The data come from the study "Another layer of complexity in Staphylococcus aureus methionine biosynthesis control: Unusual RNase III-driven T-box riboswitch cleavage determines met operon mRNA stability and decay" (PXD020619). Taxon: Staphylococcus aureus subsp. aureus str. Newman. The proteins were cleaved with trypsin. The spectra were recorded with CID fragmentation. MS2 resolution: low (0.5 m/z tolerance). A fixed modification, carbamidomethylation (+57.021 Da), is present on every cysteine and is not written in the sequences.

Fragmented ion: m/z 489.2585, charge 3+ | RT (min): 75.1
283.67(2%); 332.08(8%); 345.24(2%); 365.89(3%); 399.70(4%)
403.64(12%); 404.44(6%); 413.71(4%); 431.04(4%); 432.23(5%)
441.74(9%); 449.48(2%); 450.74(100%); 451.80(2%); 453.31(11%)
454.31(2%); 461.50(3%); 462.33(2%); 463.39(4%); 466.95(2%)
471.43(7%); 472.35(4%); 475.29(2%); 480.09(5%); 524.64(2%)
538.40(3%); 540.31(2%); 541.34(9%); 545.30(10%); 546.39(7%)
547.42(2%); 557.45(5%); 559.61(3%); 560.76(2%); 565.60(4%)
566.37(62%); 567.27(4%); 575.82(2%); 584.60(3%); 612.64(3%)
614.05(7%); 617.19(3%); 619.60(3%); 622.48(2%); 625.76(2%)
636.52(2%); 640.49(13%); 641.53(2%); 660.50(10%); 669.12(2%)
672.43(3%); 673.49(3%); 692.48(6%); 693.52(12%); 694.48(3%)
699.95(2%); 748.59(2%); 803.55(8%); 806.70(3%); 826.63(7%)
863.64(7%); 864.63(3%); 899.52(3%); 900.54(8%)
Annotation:
541.34 y4
640.49 y5 +V
803.55 y6 +Y
900.54 y7 +P
450.74 y7++
453.31 b4
566.37 b5 +L
660.50 b11++
441.74 y7-H2O++
567.27 b5 isotope
641.53 y5 isotope
Ranking:
1. HMALLPYVK[Label:13C(6)15N(2)]EEQ, 98%
PTMs: a heavy SILAC label on K9
Theoretical neutral mass: 1464.7526 Da
Precursor error: +0.7 ppm
Backbone bonds with an ion: 6 of 11
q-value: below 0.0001
Taxon: Staphylococcus aureus
Measured neutral mass: 1464.754 Da